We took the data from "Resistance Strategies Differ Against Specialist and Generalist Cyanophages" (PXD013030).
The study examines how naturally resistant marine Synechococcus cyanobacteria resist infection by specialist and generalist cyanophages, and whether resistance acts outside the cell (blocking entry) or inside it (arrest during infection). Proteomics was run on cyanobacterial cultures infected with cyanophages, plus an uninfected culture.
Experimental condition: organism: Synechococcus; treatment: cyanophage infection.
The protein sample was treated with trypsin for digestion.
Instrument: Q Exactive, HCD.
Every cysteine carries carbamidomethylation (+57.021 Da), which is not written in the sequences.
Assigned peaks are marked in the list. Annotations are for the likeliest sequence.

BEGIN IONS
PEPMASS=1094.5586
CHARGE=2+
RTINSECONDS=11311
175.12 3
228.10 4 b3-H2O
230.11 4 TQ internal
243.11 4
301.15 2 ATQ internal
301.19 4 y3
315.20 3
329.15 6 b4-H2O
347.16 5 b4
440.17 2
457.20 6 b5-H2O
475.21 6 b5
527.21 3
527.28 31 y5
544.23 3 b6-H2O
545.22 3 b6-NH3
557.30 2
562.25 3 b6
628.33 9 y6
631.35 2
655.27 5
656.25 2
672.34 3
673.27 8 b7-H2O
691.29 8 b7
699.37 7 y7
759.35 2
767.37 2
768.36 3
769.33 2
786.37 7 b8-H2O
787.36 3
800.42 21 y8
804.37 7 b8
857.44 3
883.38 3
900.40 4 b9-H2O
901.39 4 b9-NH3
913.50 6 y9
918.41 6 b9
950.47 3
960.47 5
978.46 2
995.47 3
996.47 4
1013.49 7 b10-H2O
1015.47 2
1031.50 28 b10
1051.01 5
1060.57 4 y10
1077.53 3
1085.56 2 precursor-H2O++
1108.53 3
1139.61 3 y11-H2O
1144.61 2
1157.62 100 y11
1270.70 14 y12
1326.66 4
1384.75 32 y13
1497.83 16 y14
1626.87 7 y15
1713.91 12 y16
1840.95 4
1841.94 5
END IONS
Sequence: SSATQSEINLPFITATPEGPK 0.99
PTMs: none; Calculated mass: 2187.1059 Da; Bonds covered: 14 of 20; Neutral mass: 2187.103 Da; Specificity: one end was not made by the enzyme